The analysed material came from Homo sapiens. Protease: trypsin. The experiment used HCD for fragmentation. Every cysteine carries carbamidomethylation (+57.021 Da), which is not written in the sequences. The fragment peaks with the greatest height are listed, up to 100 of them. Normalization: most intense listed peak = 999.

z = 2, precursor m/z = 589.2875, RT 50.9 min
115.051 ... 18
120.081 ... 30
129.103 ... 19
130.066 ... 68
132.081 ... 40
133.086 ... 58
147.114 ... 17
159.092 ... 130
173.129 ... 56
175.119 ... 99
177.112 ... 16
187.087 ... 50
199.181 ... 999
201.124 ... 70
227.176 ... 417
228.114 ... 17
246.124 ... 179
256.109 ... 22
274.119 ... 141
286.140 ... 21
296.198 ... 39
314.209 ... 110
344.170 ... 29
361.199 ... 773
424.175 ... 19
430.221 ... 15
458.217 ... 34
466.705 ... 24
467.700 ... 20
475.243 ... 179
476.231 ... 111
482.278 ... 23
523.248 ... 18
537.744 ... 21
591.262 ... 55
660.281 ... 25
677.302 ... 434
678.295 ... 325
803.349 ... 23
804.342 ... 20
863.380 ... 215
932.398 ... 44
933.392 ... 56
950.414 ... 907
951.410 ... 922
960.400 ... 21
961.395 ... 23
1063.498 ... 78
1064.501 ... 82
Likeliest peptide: LLSWSDN(deam)WR [likely, 70%]; LLSWSDNWR as its M+1 isotope [long shot, 30%]
The extra dalton could be deamidation or an isotope peak.
Protein's organism: Homo sapiens
Ions assigned under the best match: 175.119 y1 | 361.199 y2 | 476.231 y3 | 591.262 y4 | 678.295 y5 | 951.410 y7 | 1064.501 y8 | 227.176 b2 | 314.209 b3 | 344.170 y2-NH3 | 458.217 y3-H2O | 660.281 y5-H2O | 424.175 y6-NH3++ | 933.392 y7-H2O | 467.700 y7-NH3++ | 296.198 b3-H2O | 482.278 b4-H2O | 199.181 a2 | 173.129 LS-CO internal | 201.124 LS internal | 246.124 SW-CO internal | 256.109 SW-H2O internal | 274.119 SW internal | 159.092 imm W